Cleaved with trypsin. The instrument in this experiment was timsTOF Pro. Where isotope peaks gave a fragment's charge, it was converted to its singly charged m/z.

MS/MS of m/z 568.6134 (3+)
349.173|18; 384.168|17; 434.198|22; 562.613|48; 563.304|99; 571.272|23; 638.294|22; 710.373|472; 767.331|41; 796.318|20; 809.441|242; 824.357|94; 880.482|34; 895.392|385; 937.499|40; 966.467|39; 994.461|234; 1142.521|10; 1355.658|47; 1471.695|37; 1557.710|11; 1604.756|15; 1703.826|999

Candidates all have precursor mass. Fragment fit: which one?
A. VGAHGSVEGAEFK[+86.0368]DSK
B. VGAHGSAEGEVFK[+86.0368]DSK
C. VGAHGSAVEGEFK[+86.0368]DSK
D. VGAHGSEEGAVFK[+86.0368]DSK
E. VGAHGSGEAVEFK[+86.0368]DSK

The answer is D. b and y ion matches: 8 for A, 10 for B, 8 for C, 16 for D and 8 for E.

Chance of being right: 90%
Interpreted peaks: 349.173 is y3, 384.168 is b8++, 562.613 is p-H2O+++, 563.304 is y4, 571.272 is b12++, 638.294 is b7, 710.373 is y5, 767.331 is b8, 809.441 is y6, 824.357 is b9, 880.482 is y7, 895.392 is b10, 937.499 is y8, 966.467 is a11, 994.461 is b11, 1355.658 is b13, 1557.710 is b15, 1604.756 is y15, 1703.826 is p